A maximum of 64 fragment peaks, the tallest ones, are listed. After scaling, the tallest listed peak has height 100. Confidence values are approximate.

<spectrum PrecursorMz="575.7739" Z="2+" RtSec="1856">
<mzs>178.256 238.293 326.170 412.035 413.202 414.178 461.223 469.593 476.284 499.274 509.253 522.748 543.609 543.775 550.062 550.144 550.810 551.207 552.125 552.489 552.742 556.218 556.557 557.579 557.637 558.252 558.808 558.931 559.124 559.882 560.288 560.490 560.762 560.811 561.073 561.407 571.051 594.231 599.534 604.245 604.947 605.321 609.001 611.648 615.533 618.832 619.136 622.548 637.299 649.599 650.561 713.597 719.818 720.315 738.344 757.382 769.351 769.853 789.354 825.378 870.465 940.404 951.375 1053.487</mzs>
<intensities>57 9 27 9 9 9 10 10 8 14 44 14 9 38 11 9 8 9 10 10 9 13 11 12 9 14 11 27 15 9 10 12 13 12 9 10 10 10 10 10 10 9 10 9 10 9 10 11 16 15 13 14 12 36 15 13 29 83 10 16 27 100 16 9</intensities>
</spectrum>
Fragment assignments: {"637.299": "y5", "738.344": "y6", "825.378": "y7", "940.404": "y8", "1053.487": "y9", "326.170": "b3", "413.202": "b4", "757.382": "b7", "870.465": "b8", "509.253": "b9^2", "543.775": "prec-CH4SO^2"}
Peptide: PLDSTSRIM[+15.9949]D (prob. 0.99)
PTMs: oxidation on M9 | Theoretical neutral mass: 1149.5336 Da | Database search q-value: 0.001 | Protein: ATP synthase F(1) complex subunit beta, mitochondrial (ATP5F1B, P06576) | Neutral mass: 1149.533 Da

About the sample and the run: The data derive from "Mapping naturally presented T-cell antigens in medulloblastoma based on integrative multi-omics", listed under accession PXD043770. Species sampled: Homo sapiens. Sample conditions: material: brain tumor tissue; clinical group: medulloblastoma; extract: HLA class I immunoprecipitation (W6/32). Protease digestion: not performed. Tandem mass spectra were obtained on Orbitrap Fusion Lumos by means of CID fragmentation.